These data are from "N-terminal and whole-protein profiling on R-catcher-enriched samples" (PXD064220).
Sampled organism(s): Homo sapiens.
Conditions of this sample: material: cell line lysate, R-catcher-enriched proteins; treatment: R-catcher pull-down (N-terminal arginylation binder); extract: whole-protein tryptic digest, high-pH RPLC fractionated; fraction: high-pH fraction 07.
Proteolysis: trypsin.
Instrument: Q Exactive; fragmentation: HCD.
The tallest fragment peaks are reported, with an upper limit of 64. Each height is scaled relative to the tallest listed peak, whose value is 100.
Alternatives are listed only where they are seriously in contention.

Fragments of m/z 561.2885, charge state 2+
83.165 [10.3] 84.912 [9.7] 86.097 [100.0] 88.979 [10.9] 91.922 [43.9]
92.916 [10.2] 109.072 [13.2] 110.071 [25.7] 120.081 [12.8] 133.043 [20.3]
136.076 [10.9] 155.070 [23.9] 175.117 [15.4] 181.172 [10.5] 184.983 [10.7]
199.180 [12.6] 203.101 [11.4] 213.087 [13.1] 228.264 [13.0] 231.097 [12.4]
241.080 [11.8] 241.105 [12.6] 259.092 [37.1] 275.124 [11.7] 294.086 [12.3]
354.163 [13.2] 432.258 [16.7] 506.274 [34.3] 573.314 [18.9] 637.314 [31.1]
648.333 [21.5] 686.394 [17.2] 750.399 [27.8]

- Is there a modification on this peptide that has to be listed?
  Yes, as follows: oxidation on M7.

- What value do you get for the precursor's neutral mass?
  Neutral mass = 2 × (m/z − 1.00728) = 1120.562 Da.

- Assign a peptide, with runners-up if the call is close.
  EEILMLM[+15.9949]AR [95%]

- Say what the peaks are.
  86.10 (imm L/I), 175.12 (y1), 231.10 (a2), 241.08 (b2-18), 259.09 (b2), 354.16 (b3-18), 506.27 (y4), 573.31 (y5-64), 637.31 (y5), 750.40 (y6)

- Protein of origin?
  Small ribosomal subunit protein mS39 (PTCD3, Q96EY7), residues 529 to 537.

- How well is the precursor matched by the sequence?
  Theory gives m/z 561.2883; the error is then +0.4 ppm.